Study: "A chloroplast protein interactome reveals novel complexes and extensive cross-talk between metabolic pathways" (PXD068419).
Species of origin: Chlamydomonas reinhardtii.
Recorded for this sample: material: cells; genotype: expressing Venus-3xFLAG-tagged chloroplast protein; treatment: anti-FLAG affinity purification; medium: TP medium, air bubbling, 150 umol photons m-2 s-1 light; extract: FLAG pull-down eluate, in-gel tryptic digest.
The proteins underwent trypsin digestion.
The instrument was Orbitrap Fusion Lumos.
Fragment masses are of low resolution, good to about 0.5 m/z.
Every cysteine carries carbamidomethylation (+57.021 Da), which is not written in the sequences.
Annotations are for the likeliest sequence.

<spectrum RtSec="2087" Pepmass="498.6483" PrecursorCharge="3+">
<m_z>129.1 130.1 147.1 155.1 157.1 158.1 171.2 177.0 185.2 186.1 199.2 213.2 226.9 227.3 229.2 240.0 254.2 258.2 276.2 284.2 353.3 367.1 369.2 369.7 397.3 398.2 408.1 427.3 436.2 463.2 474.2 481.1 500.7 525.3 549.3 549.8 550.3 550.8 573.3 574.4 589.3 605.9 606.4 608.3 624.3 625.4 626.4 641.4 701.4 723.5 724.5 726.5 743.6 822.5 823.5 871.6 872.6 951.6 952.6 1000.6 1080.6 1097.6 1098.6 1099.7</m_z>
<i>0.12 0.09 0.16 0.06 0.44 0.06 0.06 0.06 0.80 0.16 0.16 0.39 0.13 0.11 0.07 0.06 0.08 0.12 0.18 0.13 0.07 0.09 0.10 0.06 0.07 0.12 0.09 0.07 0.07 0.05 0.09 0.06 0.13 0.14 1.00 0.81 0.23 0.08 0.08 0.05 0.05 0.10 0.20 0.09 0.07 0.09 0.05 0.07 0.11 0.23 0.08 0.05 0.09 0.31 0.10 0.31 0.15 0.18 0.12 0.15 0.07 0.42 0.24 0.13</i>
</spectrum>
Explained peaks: 147.1 (y1 +K); 276.2 (y2 +E); 474.2 (y4 +VV); 573.3 (y5 +V); 701.4 (y6 +K); 408.1 (y7++ +L); 871.6 (y8 +G); 436.2 (y8++); 1000.6 (y9 +E); 500.7 (y9++); 1097.6 (y10 +P); 549.3 (y10++); 605.9 (y11++ +I); 641.4 (y12++ +A); 213.2 (b2 +VL); 284.2 (b3 +A); 397.3 (b4 +I); 199.2 (b4++); 129.1 (y1-H2O); 258.2 (y2-H2O); 427.3 (y8-H2O++); 1080.6 (y10-NH3); 185.2 (a2); 872.6 (y8 isotope); 1098.6 (y10 isotope)
Peptide: VLAIPEGLKVVVEK
Chance of being right: 99%
PTMs: none
Calculated mass: 1492.9229 Da
Intensity explained: 51%
Bonds covered: 11 of 13
Protein: Large ribosomal subunit protein uL6 alpha-beta domain-containing protein (CHLRE_09g415950v5, A8J503)
Protein's organism: Chlamydomonas reinhardtii